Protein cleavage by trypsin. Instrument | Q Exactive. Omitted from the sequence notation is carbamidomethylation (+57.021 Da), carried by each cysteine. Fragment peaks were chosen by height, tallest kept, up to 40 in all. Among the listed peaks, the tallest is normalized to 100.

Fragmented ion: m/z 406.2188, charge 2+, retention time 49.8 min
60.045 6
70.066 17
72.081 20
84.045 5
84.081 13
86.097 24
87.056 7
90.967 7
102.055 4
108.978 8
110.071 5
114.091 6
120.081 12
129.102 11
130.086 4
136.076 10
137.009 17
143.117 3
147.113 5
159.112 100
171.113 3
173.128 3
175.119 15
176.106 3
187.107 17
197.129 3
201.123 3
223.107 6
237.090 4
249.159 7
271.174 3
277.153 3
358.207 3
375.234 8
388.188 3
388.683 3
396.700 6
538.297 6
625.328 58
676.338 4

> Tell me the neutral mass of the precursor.
Result 810.423 Da; calc: (m/z − 1.00728) × 2.

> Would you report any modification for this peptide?
Nope.

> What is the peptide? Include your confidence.
#1 SVSYSIR (prob. 95%)

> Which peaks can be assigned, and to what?
175.12	y1
375.23	y3
538.30	y4
625.33	y5
187.11	b2
271.17	y2-NH3
358.21	y3-NH3
60.05	a1
159.11	a2
173.13	SI-CO internal
201.12	SI internal
72.08	imm(V)
86.10	imm(L/I)
136.08	imm(Y)